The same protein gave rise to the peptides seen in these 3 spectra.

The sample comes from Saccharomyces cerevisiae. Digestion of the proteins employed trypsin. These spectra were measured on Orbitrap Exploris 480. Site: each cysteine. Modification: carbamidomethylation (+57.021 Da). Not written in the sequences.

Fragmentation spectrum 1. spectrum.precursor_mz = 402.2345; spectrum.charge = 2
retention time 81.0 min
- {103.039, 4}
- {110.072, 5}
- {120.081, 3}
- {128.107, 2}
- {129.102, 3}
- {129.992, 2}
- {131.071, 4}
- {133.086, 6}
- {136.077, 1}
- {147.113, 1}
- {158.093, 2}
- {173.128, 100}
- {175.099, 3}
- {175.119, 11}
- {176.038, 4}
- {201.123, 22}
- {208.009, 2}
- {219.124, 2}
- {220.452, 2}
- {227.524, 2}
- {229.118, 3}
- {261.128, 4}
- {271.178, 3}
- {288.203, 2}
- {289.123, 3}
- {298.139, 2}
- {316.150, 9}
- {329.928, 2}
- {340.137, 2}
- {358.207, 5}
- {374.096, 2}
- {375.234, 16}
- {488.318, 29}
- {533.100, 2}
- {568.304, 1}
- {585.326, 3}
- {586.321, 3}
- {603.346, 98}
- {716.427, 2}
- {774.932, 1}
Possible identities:
  SLDISIR (prob. 0.99)
Interpreted peaks:
- {103.039, 4} "?"
- {110.072, 5} "?"
- {120.081, 3} "?"
- {128.107, 2} "?"
- {129.102, 3} "?"
- {129.992, 2} "?"
- {131.071, 4} "?"
- {133.086, 6} "?"
- {136.077, 1} "?"
- {147.113, 1} "?"
- {158.093, 2} "y1-NH3"
- {173.128, 100} "a2"
- {175.099, 3} "?"
- {175.119, 11} "y1"
- {176.038, 4} "?"
- {201.123, 22} "b2"
- {208.009, 2} "?"
- {219.124, 2} "?"
- {220.452, 2} "?"
- {227.524, 2} "?"
- {229.118, 3} "int(LD)"
- {261.128, 4} "?"
- {271.178, 3} "y2-NH3"
- {288.203, 2} "y2"
- {289.123, 3} "?"
- {298.139, 2} "b3-H2O"
- {316.150, 9} "b3"
- {329.928, 2} "?"
- {340.137, 2} "?"
- {358.207, 5} "y3-NH3"
- {374.096, 2} "?"
- {375.234, 16} "y3"
- {488.318, 29} "y4"
- {533.100, 2} "?"
- {568.304, 1} "?"
- {585.326, 3} "?"
- {586.321, 3} "y5-NH3"
- {603.346, 98} "y5"
- {716.427, 2} "y6"
- {774.932, 1} "?"

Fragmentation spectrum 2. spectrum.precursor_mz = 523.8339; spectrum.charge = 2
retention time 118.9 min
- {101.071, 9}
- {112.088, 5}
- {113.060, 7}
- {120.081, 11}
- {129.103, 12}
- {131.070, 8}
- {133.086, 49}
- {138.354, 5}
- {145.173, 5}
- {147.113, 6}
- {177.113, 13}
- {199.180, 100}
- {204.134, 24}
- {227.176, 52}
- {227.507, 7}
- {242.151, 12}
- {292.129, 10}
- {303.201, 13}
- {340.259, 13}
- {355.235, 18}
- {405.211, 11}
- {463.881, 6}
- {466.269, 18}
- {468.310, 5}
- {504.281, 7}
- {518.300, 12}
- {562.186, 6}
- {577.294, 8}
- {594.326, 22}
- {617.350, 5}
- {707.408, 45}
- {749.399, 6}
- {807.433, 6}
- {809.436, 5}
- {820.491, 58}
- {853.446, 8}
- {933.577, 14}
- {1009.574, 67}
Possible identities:
  LLLLQYVGK (prob. 0.99)
Interpreted peaks:
- {101.071, 9} "imm Q"
- {112.088, 5} "?"
- {113.060, 7} "?"
- {120.081, 11} "?"
- {129.103, 12} "y1-H2O"
- {131.070, 8} "?"
- {133.086, 49} "?"
- {138.354, 5} "?"
- {145.173, 5} "?"
- {147.113, 6} "y1"
- {177.113, 13} "?"
- {199.180, 100} "a2"
- {204.134, 24} "y2"
- {227.176, 52} "b2"
- {227.507, 7} "?"
- {242.151, 12} "int(LQ)"
- {292.129, 10} "int(QY)"
- {303.201, 13} "y3"
- {340.259, 13} "b3"
- {355.235, 18} "int(LLQ)"
- {405.211, 11} "int(LQY)"
- {463.881, 6} "?"
- {466.269, 18} "y4"
- {468.310, 5} "?"
- {504.281, 7} "int(LQYV)"
- {518.300, 12} "int(LLQY)"
- {562.186, 6} "?"
- {577.294, 8} "y5-NH3"
- {594.326, 22} "y5"
- {617.350, 5} "?"
- {707.408, 45} "y6"
- {749.399, 6} "?"
- {807.433, 6} "?"
- {809.436, 5} "?"
- {820.491, 58} "y7"
- {853.446, 8} "?"
- {933.577, 14} "y8"
- {1009.574, 67} "?"

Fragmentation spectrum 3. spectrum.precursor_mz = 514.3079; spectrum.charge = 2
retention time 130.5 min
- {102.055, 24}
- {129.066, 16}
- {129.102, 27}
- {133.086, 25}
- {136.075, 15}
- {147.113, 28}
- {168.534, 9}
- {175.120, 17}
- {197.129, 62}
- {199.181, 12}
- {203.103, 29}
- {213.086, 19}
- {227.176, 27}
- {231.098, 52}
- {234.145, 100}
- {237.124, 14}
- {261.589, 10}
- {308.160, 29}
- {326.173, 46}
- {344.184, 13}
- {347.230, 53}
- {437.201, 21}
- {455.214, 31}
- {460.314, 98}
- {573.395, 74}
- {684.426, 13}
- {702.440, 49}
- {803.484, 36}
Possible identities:
  [Gln->pyro-Glu]-QITEILLSK (prob. 0.90)
Interpreted peaks:
- {102.055, 24} "imm E"
- {129.066, 16} "?"
- {129.102, 27} "y1-H2O"
- {133.086, 25} "?"
- {136.075, 15} "?"
- {147.113, 28} "y1"
- {168.534, 9} "?"
- {175.120, 17} "?"
- {197.129, 62} "a2"
- {199.181, 12} "int(IL-CO)"
- {203.103, 29} "int(TE-CO)"
- {213.086, 19} "int(TE-H2O)"
- {227.176, 27} "int(IL)"
- {231.098, 52} "int(TE)"
- {234.145, 100} "y2"
- {237.124, 14} "?"
- {261.589, 10} "?"
- {308.160, 29} "b3-H2O"
- {326.173, 46} "b3"
- {344.184, 13} "int(ITE)"
- {347.230, 53} "y3"
- {437.201, 21} "b4-H2O"
- {455.214, 31} "b4"
- {460.314, 98} "y4"
- {573.395, 74} "y5"
- {684.426, 13} "y6-H2O"
- {702.440, 49} "y6"
- {803.484, 36} "y7"

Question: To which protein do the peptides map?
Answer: MIOREX complex component 5 (MRX5, P47007).

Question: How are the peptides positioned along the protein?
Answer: LLLLQYVGK (128-136), QITEILLSK (142-150), SLDISIR (334-340).

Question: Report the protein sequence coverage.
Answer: The coverage comes to 25 of 382 residues, or 7%.